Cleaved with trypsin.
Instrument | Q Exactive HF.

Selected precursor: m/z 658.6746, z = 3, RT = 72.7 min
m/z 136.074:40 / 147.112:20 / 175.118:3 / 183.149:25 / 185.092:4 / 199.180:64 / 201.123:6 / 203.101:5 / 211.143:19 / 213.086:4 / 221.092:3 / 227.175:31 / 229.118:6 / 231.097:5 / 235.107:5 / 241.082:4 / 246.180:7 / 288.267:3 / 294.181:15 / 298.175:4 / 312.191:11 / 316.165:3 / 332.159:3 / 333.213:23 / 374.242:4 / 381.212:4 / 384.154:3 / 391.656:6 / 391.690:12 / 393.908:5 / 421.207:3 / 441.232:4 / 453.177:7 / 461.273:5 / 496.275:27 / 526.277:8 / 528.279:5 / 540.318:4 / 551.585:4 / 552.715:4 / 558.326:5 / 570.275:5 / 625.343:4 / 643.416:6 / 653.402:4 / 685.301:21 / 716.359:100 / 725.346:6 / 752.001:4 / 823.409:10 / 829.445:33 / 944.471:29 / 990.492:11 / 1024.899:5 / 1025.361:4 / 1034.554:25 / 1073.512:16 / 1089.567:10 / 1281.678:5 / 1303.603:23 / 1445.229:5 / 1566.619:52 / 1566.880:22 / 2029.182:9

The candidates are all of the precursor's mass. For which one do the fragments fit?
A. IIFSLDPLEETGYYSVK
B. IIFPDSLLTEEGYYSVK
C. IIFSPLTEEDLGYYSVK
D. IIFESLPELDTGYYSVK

It is C, IIFSPLTEEDLGYYSVK.

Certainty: firm, 99%
Peak assignments: 136.074 imm(Y), 147.112 y1+, 183.149 internal-PL-CO, 185.092 internal-SP, 199.180 a2+, 201.123 internal-DL-CO, 203.101 internal-TE-CO, 211.143 internal-PL, 213.086 internal-TE-H2O, 221.092 internal-GY, 227.175 b2+, 229.118 internal-DL, 231.097 internal-TE, 235.107 internal-FS, 246.180 y2+, 294.181 internal-PLT-H2O, 298.175 internal-SPL, 312.191 internal-PLT, 332.159 internal-FSP, 333.213 y3+, 374.242 b3+, 384.154 internal-GYY, 441.232 internal-PLTE, 461.273 b4+, 496.275 y4+, 540.318 b5-H2O+, 558.326 b5+, 570.275 internal-PLTEE, 653.402 b6-H2O+, 685.301 internal-PLTEED, 716.359 y6+, 829.445 y7+, 944.471 y8+, 1073.512 y9+, 1303.603 y11+